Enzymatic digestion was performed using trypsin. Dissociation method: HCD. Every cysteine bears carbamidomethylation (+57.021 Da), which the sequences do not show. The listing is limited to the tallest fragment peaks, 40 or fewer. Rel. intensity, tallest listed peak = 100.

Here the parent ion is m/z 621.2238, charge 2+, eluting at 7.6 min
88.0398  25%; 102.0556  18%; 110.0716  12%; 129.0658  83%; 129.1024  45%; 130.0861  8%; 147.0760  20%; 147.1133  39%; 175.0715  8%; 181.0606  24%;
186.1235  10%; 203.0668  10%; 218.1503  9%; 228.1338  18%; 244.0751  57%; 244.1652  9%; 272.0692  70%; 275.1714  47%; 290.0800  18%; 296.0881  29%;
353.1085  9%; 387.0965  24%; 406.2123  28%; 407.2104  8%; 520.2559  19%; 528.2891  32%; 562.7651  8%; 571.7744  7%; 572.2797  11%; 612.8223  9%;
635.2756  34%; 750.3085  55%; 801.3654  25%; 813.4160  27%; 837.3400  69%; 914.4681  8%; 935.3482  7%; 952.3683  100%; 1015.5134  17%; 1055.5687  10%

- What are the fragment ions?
  y1+ +K	147.1133
y2+ +A	218.1503
y3+ +G	275.1714
y4+ +M	406.2123
y5+ +N	520.2559
y6+ +D	635.2756
y7+ +D	750.3085
y8+ +S	837.3400
y9+ +D	952.3683
b2+ +EC	290.0800
y1-H2O+	129.1024
y1-NH3+	130.0861
y9-NH3+	935.3482
b2-H2O+	272.0692
b3-H2O+	387.0965
a1+	102.0556
internal GA	129.0658
internal DS-CO	175.0715
internal DS	203.0668
immonium D	88.0398

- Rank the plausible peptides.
  1) ECDSDDNMGAK - very high, 99%

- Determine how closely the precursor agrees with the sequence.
  Error in ppm: -0.5 (calculated m/z 621.2241).

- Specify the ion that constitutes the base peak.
  m/z 952.3683 is due to y9+, that is, the last 9 residues (DSDDNMGAK), charge 1+.